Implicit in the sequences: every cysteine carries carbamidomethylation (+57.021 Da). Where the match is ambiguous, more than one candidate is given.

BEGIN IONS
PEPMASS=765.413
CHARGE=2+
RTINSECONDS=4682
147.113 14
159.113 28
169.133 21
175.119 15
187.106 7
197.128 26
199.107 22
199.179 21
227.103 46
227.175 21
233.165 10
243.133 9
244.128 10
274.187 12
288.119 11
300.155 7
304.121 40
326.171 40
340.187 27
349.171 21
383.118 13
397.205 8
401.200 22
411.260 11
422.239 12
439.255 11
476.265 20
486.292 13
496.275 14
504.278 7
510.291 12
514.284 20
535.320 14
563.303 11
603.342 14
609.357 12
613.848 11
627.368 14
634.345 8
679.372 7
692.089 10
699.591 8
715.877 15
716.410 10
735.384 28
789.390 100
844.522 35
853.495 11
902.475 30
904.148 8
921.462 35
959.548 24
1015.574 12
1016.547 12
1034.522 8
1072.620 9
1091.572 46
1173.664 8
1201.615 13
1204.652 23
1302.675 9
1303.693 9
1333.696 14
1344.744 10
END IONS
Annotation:
- y1 +K, 147.113
- y3 +SD, 349.171
- y5 +TI, 563.303
- y6 +A, 634.345
- y7 +T, 735.384
- y8 +W, 921.462
- y10 +GL, 1091.572
- y11 +I, 1204.652
- y12 +E, 1333.696
- y13^2+ +P, 715.877
- b2 +VP, 197.128
- b3 +E, 326.171
- b4 +I, 439.255
- b5 +G, 496.275
- b6 +L, 609.357
- y2-18, 244.128
- y9-18, 1016.547
- a2, 169.133
- a4, 411.260
- EIG internal, 300.155
- PEI internal, 340.187
- PEIG internal, 397.205
- PEIGL internal, 510.291
Match: VPEIGLWTATISDK
Conf.: 99%
Modifications: none; Intensity explained: 37%; Backbone bonds with an ion: 11 of 13; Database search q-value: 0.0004; Organism: Bos taurus

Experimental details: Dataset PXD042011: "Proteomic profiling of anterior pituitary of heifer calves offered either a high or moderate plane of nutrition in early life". The material is from Bos taurus. Recorded for this sample: material: anterior pituitary; treatment: high plane of nutrition; time: 21 weeks of age. The proteins were cleaved with trypsin. Precursors were fragmented using HCD; instrument: Q Exactive HF.